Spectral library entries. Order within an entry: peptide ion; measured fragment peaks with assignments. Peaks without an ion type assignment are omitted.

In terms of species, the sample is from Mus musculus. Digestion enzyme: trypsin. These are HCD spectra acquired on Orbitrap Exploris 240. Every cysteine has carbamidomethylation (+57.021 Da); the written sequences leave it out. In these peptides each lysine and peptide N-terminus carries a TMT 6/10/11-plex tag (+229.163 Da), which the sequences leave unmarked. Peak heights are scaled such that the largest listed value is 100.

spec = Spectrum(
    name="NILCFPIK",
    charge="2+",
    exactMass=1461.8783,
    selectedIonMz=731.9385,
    data={120.08: (6, "imm F"), 133.04: (3, "imm C(cam)"), 230.17: (51, "tag ion"), 274.12: (3, "internal-LC"), 280.11: (4, "internal-CF-CO"), 308.10: (3, "internal-CF"), 316.21: (12, "a1"), 344.21: (64, "b1"), 376.27: (45, "y1"), 387.20: (2, "internal-ILC"), 405.15: (2, "internal-CFP"), 429.30: (29, "a2"), 457.29: (47, "b2"), 489.35: (7, "y2"), 542.38: (5, "a3"), 570.37: (41, "b3"), 586.40: (100, "y3"), 713.37: (3, "b4-NH3"), 723.42: (5, "p-NH3(2+)"), 849.47: (21, "a5"), 876.47: (3, "y5-NH3"), 877.47: (35, "b5"), 893.50: (24, "y5"), 974.52: (3, "b6"), 1006.58: (21, "y6"), 1059.61: (3, "a7"), 1087.60: (6, "b7"), 1119.66: (5, "y7")}
)
Match confidence: firm, 99%

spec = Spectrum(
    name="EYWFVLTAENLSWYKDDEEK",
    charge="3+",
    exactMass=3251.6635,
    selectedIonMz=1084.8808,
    data={120.08: (11, "imm F"), 159.09: (23, "imm W"), 201.08: (5, "internal-AE"), 230.17: (100, "tag ion"), 331.21: (24, "a1"), 334.15: (10, "internal-WF"), 350.14: (15, "internal-YW"), 359.21: (61, "b1"), 376.27: (37, "y1"), 494.27: (17, "a2"), 497.21: (5, "internal-YWF"), 505.31: (17, "y2"), 522.27: (70, "b2"), 616.34: (5, "y3-H2O"), 634.35: (37, "y3"), 680.35: (32, "a3"), 692.86: (5, "y7(2+)"), 693.36: (7, "y7(2+) isotope"), 708.34: (67, "b3"), 749.38: (30, "y4"), 785.90: (7, "y8(2+)"), 786.40: (7, "y8(2+) isotope"), 827.42: (21, "a4"), 855.41: (98, "b4"), 864.40: (20, "y5"), 926.48: (10, "a5"), 954.48: (61, "b5"), 1067.56: (26, "b6"), 1168.61: (10, "b7"), 1169.61: (11, "b7 isotope"), 1221.64: (14, "y6"), 1222.65: (16, "y6 isotope"), 1384.71: (6, "y7"), 1482.72: (7, "b10"), 1570.80: (7, "y8"), 1657.82: (5, "y9")}
)
Match confidence: firm, 99%

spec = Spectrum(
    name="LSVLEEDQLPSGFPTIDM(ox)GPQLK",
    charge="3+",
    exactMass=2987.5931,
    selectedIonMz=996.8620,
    data={120.08: (11, "imm F"), 157.09: (6, "internal-PS-CO"), 167.08: (7, "internal-PS-H2O"), 171.11: (7, "internal-PT-CO"), 181.09: (14, "internal-PT-H2O"), 185.09: (11, "internal-PS"), 199.10: (13, "internal-PT"), 224.10: (20, "internal-PSG-H2O"), 226.11: (4, "internal-PQ"), 227.06: (7, "internal-ED-H2O"), 230.17: (20, "tag ion"), 241.08: (4, "internal-EE-H2O"), 242.11: (22, "internal-PSG"), 243.13: (4, "internal-LE"), 244.09: (9, "internal-DQ"), 245.07: (4, "internal-ED"), 259.09: (5, "internal-EE"), 315.25: (4, "a1"), 343.25: (13, "b1"), 356.10: (5, "internal-EED-H2O"), 357.73: (4, "y4(2+)"), 374.11: (4, "internal-EED"), 376.27: (40, "y1"), 389.18: (10, "internal-PSGF"), 427.21: (13, "internal-PTID"), 430.28: (19, "b2"), 489.35: (24, "y2"), 501.35: (10, "a3"), 511.34: (6, "b3-H2O"), 529.35: (48, "b3"), 600.38: (5, "y3-NH3"), 614.43: (4, "a4"), 617.41: (6, "y3"), 640.86: (6, "y10-CH4SO(2+)"), 642.43: (62, "b4"), 672.86: (8, "y10(2+)"), 714.46: (42, "y4"), 743.47: (6, "a5"), 771.47: (100, "b5"), 854.51: (28, "y6-CH4SO"), 872.51: (5, "a6"), 900.51: (32, "b6"), 918.51: (13, "y6"), 969.54: (35, "y7-CH4SO"), 1015.53: (78, "b7"), 1033.54: (20, "y7"), 1082.62: (9, "y8-CH4SO"), 1115.60: (23, "a8"), 1125.58: (5, "b8-H2O"), 1143.59: (85, "b8"), 1146.62: (4, "y8"), 1183.67: (6, "y9-CH4SO"), 1228.68: (10, "a9"), 1256.67: (41, "b9"), 1280.72: (32, "y10-CH4SO"), 1344.72: (15, "y10"), 1668.88: (4, "y14-CH4SO")}
)
Match confidence: firm, 99%

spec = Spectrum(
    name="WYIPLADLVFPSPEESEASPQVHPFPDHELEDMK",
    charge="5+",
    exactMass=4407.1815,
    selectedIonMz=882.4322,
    data={110.07: (18, "imm H"), 120.08: (13, "imm F"), 136.07: (4, "imm Y"), 157.09: (14, "internal-PS-CO"), 159.09: (7, "imm W"), 183.15: (5, "internal-IP-CO"), 185.09: (8, "internal-PS"), 199.10: (9, "internal-PE-CO"), 211.14: (6, "internal-IP"), 217.13: (5, "internal-FP-CO"), 226.12: (8, "internal-PQ"), 227.10: (16, "internal-PE"), 230.17: (11, "tag ion"), 245.12: (6, "internal-FP"), 282.18: (5, "internal-PLA"), 314.13: (4, "internal-SPE"), 356.14: (12, "internal-PEE"), 376.27: (17, "y1"), 397.20: (47, "internal-PLAD"), 416.24: (7, "b1"), 443.17: (9, "internal-SPEE"), 507.31: (22, "y2"), 565.78: (9, "y7(2+)"), 579.30: (27, "b2"), 622.33: (11, "y3"), 664.39: (5, "a3"), 671.82: (14, "y9(2+)"), 692.39: (100, "b3"), 723.30: (5, "internal-PFPDHE"), 751.37: (16, "y4"), 793.88: (10, "y11(2+)"), 794.38: (12, "y11(2+) isotope"), 862.41: (5, "y12(2+)"), 864.46: (15, "y5"), 902.52: (10, "b5"), 973.56: (8, "b6"), 993.50: (6, "y6"), 1024.49: (13, "y15(2+)"), 1024.99: (18, "y15(2+) isotope"), 1088.58: (56, "b7"), 1130.55: (8, "y7"), 1131.56: (8, "y7 isotope"), 1201.66: (11, "b8"), 1300.73: (4, "b9"), 1301.73: (5, "b9 isotope"), 1342.63: (14, "y9"), 1489.70: (4, "y10"), 1586.74: (12, "y11"), 1587.75: (13, "y11 isotope")}
)
Match confidence: firm, 99%

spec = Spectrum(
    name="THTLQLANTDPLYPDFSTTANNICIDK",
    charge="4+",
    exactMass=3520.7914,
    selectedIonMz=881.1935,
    data={110.07: (7, "imm H"), 120.08: (20, "imm F"), 133.04: (7, "imm C(cam)"), 136.07: (18, "imm Y"), 183.15: (20, "internal-PL-CO"), 185.09: (9, "internal-DP-CO"), 186.08: (10, "internal-AN"), 211.14: (22, "internal-PL"), 213.08: (40, "internal-DP"), 216.09: (6, "internal-NT"), 230.17: (32, "tag ion"), 285.16: (11, "b3(2+)"), 360.15: (14, "internal-PDF"), 374.20: (6, "internal-PLY"), 376.14: (6, "internal-YPD"), 376.27: (63, "y1"), 396.73: (8, "b5-H2O(2+)"), 405.73: (68, "b5(2+)"), 447.18: (7, "internal-PDFS"), 462.27: (27, "b6(2+)"), 468.27: (16, "b2"), 491.30: (61, "y2"), 497.79: (25, "b7(2+)"), 554.81: (18, "b8(2+)"), 569.31: (19, "b3"), 596.33: (7, "b9-H2O(2+)"), 604.38: (42, "y3"), 605.33: (8, "b9(2+)"), 653.84: (19, "b10-H2O(2+)"), 654.34: (26, "b10-NH3(2+)"), 662.85: (60, "b10(2+)"), 682.40: (36, "b4"), 711.37: (11, "b11(2+)"), 711.87: (18, "b11(2+) isotope"), 746.40: (6, "y4-H2O"), 764.40: (100, "y4"), 767.91: (11, "b12(2+)"), 782.46: (7, "a5"), 810.45: (48, "b5"), 877.49: (18, "y5"), 923.54: (26, "b6"), 991.53: (8, "y6"), 994.57: (22, "b7"), 1105.57: (16, "y7"), 1108.62: (7, "b8"), 1109.62: (8, "b8 isotope"), 1176.61: (8, "y8"), 1307.67: (6, "b10-NH3"), 1324.68: (26, "b10")}
)
Match confidence: firm, 99%

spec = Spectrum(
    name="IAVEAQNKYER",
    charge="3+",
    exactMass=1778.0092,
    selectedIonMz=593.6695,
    data={112.09: (9, "imm R-NH3"), 136.07: (24, "imm Y"), 158.09: (8, "y1-NH3"), 175.12: (60, "y1"), 230.17: (100, "tag ion"), 315.25: (22, "a1"), 343.25: (24, "b1"), 414.29: (37, "b2"), 513.35: (37, "b3"), 569.31: (26, "y7(2+)"), 587.99: (8, "p-NH3(3+)"), 614.40: (8, "a4"), 633.83: (8, "y8(2+)"), 642.39: (54, "b4"), 656.89: (15, "b8(2+)"), 683.36: (14, "y9(2+)"), 713.43: (26, "b5"), 718.88: (45, "y10(2+)"), 802.94: (15, "b10(2+)"), 841.48: (9, "b6"), 921.48: (7, "y5-NH3"), 938.51: (7, "y5"), 955.53: (7, "b7"), 1120.58: (8, "y7-NH3"), 1137.60: (13, "y7"), 1249.62: (6, "y8-NH3"), 1266.64: (17, "y8"), 1365.71: (8, "y9"), 1436.75: (15, "y10")}
)
Match confidence: firm, 99%